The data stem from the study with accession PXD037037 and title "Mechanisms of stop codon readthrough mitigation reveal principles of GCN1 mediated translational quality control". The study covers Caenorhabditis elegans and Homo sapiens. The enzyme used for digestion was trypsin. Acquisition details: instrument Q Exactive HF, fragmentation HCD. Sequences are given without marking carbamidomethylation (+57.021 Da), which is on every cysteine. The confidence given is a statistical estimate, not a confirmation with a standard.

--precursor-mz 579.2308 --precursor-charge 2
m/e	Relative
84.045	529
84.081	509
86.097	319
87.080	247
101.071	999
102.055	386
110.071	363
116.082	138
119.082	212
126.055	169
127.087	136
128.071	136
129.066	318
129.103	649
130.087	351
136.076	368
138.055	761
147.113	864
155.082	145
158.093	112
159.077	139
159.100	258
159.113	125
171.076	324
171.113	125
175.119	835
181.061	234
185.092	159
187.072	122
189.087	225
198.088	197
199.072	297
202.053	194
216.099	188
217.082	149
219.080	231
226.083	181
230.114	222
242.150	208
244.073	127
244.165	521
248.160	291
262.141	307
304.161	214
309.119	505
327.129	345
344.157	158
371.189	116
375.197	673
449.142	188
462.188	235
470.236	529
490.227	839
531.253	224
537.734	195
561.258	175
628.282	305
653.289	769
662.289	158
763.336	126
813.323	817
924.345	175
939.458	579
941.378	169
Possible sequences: {"ESQCYDAER": 0.99}
Mods: only the fixed ones
Calculated mass: 1156.4455 Da
Mass error: +1.3 ppm
Explained intensity: 39%
Species: Caenorhabditis elegans
Order taken from the database: E1-S2
Peak assignments: 175.12 -> y1 | 304.16 -> y2 | 375.20 -> y3 | 490.23 -> y4 | 653.29 -> y5 | 813.32 -> y6 | 941.38 -> y7 | 217.08 -> b2 | 158.09 -> y1-NH3 | 924.35 -> y7-NH3 | 462.19 -> y7-H2O 2+ | 199.07 -> b2-H2O | 327.13 -> b3-H2O | 102.06 -> a1 | 189.09 -> a2 | 84.05 -> immonium E-H2O | 101.07 -> immonium Q | 136.08 -> immonium Y